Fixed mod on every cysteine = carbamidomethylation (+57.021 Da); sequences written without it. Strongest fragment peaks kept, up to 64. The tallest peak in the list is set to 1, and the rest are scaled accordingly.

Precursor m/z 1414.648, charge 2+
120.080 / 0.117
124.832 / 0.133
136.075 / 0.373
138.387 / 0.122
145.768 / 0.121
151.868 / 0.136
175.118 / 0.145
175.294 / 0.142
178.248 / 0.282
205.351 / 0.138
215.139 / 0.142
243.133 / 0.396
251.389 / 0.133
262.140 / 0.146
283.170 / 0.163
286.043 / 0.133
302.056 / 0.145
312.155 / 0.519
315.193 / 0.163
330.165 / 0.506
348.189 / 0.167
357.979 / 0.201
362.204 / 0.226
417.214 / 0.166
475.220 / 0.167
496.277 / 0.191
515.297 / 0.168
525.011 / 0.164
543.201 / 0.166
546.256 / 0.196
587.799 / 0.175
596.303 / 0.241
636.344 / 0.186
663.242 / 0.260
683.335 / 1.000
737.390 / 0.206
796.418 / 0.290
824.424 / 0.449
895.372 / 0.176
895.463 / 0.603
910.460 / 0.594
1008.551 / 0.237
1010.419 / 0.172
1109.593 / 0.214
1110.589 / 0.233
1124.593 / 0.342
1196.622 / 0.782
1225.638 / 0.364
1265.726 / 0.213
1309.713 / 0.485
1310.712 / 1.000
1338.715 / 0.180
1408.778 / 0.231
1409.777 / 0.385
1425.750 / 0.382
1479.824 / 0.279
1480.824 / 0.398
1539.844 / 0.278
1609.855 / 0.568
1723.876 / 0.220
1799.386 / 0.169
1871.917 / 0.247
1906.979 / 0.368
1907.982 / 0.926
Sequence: VGFM(ox)DNMFDGCISLTTLNISSFNTK
How sure: 0.80
Could also be: VGFMDNM(ox)FDGCISLTTLNISSFNTK 0.10
Neutral mass: 2827.281 Da
Ion assignments, taking the likeliest candidate:
* 362.204 = y3
* 596.303 = y5
* 683.335 = y6
* 796.418 = y7
* 910.460 = y8
* 1124.593 = y10
* 1225.638 = y11
* 1338.715 = y12
* 1425.750 = y13
* 663.242 = b6-NH3
* 120.080 = Imm-F
Apparently also in the isolation window: LESIYAQDPSNEAVLSTLASTYNALR/2 at m/z 1413.70, with y1 175.118, b2 243.133, b3 330.165, y5 636.344, y6 737.390, y7 824.424, y8 895.463, y9 1008.551, y10 1109.593, y11 1196.622, y12 1309.713, y13 1408.778, y18 1906.979

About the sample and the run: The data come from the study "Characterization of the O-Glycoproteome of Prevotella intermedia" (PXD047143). The sample is from Prevotella intermedia ATCC 25611 = DSM 20706. Enzyme used for proteolysis: trypsin. Which instrument? Orbitrap Fusion Lumos.